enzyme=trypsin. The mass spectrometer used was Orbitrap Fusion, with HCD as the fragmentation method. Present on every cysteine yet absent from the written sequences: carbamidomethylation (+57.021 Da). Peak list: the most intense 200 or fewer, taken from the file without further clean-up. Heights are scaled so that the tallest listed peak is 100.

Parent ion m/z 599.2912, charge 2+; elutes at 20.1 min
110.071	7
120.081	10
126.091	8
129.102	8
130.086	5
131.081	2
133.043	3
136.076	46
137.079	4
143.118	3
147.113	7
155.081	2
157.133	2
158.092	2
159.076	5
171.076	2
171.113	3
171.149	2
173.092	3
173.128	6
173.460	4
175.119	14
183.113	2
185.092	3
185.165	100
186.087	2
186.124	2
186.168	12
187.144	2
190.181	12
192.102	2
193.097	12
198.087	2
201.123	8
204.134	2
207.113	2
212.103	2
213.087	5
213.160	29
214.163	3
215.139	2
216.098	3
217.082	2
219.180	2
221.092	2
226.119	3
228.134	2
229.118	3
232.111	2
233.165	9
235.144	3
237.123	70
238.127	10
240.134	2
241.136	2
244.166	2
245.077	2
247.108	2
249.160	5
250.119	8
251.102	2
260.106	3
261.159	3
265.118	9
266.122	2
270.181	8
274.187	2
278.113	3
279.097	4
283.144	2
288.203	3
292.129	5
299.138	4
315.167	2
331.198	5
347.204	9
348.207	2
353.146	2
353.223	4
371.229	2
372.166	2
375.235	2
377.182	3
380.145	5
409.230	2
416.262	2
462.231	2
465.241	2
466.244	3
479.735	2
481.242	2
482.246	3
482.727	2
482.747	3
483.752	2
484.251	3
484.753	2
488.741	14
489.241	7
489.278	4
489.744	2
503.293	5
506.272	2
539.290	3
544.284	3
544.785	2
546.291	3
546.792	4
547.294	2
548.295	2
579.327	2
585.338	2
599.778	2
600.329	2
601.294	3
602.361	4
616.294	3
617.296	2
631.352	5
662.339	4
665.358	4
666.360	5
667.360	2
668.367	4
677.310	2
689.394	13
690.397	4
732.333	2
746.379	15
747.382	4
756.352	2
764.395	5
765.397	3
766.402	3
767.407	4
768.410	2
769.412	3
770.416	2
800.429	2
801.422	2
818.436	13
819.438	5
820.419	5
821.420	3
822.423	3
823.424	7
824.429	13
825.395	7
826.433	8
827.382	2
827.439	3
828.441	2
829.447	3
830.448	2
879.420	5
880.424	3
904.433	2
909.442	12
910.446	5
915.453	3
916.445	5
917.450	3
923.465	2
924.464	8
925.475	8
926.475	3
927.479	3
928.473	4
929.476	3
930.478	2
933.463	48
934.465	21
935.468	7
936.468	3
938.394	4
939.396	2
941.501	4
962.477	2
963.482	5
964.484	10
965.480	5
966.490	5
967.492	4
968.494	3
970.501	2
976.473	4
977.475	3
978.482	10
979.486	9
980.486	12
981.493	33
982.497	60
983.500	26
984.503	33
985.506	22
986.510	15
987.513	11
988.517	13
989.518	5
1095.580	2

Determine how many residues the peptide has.
10 residues long.

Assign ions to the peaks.
136.076 immonium Y, 137.079 immonium Y M+1, 158.092 y1-NH3, 175.119 y1, 237.123 a2, 238.127 a2 M+1, 247.108 b2-H2O, 265.118 b2, 266.122 b2 M+1, 274.187 y2, 315.167 internal SLN, 375.235 y3, 380.145 b3, 489.278 y4, 585.338 y5-NH3, 602.361 y5, 689.394 y6, 690.397 y6 M+1, 800.429 y7-H2O, 818.436 y7, 819.438 y7 M+1, 915.453 y8-H2O, 916.445 y8-NH3, 917.450 y8-NH3 M+1, 933.463 y8, 934.465 y8 M+1, 935.468 y8 M+2, 936.468 y8 M+3

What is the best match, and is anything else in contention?
* TYDESLNTVR, probability 99%